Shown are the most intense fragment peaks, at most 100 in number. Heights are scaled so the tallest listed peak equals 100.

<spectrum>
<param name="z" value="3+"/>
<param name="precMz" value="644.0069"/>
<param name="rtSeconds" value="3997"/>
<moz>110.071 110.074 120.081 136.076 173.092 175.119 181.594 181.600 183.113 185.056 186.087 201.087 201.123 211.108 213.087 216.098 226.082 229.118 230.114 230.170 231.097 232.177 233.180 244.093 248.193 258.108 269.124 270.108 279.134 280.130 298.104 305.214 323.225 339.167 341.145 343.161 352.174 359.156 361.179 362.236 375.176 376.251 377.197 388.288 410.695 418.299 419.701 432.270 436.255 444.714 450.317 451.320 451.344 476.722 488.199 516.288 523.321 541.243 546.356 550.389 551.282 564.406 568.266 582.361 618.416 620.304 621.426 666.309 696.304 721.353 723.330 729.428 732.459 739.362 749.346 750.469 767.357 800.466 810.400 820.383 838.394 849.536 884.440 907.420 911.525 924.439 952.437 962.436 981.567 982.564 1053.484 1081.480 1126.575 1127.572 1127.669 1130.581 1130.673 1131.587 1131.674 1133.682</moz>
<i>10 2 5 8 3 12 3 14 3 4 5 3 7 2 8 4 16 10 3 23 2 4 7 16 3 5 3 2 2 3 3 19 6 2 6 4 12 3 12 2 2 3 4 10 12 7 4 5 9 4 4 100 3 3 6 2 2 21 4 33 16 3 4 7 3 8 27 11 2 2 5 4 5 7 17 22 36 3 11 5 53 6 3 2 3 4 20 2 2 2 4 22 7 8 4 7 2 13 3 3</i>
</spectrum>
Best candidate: [+304.2071]-MDS[+27.9949]TANEVEAVK[+304.2071]
Assignment confidence: 0.70
Close rivals: [+304.2071]-MDST[+27.9949]ANEVEAVK[+304.2071] - 0.20
The peaks do not settle the modification site.
Taxon: Mus musculus; Measured neutral mass: 1928.999 Da
Assigned peaks for the leading candidate: 173.092: int. TA; 186.087: int. AN; 201.087: int. EA; 201.123: int. EV-28; 211.108: int. EV-18; 216.098: int. NE-28; 226.082: int. NE-18; 229.118: int. EV; 244.093: int. NE; 305.214: whole tag; 343.161: int. NEV; 436.255: b1; 451.320: y1; 550.389: y2; 551.282: b2; 621.426: y3; 666.309: b3; 732.459: y4-18; 739.362: a4; 749.346: b4-18; 750.469: y4; 767.357: b4; 810.400: a5; 820.383: b5-18; 838.394: b5; 849.536: y5; 924.439: a6; 952.437: b6; 1053.484: a7; 1081.480: b7

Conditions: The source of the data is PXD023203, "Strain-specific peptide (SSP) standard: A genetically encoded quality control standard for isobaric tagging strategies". This sample is of Mus musculus origin. Sample conditions: material: liver; mixed channels: liver from 8 mouse strains (129S1/SvImJ, A/J, C57BL/6J, CAST/EiJ, NOD/ShiLtJ, NZO/HlLtJ, PWK/PhJ, WSB/EiJ). Proteolysis was carried out with trypsin. The instrument in this experiment was Orbitrap Eclipse; ions were fragmented by HCD.